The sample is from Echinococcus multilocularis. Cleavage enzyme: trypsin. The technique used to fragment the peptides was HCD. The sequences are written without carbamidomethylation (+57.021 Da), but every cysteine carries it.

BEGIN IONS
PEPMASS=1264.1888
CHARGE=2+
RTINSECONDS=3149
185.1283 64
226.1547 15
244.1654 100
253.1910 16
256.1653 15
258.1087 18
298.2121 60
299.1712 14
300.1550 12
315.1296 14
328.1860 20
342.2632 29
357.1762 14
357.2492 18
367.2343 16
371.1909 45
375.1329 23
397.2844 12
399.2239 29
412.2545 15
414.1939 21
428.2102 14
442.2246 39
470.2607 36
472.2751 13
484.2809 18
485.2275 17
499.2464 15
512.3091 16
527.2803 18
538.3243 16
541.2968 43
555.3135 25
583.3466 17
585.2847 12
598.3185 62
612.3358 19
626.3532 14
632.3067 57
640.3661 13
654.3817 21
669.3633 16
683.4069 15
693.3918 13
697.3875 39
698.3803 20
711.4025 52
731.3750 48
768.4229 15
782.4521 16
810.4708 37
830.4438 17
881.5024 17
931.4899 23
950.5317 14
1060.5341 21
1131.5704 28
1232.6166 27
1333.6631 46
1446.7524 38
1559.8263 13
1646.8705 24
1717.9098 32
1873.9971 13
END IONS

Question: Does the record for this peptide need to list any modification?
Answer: No, nothing to report.

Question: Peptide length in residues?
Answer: The peptide is 25 residues long.

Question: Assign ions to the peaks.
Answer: 185.1283 = b2, 226.1547 = y2-H2O, 244.1654 = y2, 258.1087 = int(DAA), 298.2121 = b3, 299.1712 = int(AAGV), 315.1296 = int(DAAG), 328.1860 = int(LVD), 357.1762 = int(VDAA), 357.2492 = y3, 375.1329 = int(VCD), 397.2844 = b4, 399.2239 = int(ALVD), 472.2751 = y4, 512.3091 = b5, 583.3466 = b6, 632.3067 = y5, 654.3817 = b7, 683.4069 = a8, 693.3918 = b8-H2O, 711.4025 = b8, 731.3750 = y6, 810.4708 = b9, 830.4438 = y7, 881.5024 = b10, 931.4899 = y8, 950.5317 = b11-H2O, 1060.5341 = y9, 1131.5704 = y10, 1232.6166 = y11, 1333.6631 = y12, 1446.7524 = y13, 1559.8263 = y14, 1646.8705 = y15, 1717.9098 = y16, 1873.9971 = y18

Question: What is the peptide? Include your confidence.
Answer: IALVDAAGVASLLTTAETVVCDIPK [99%]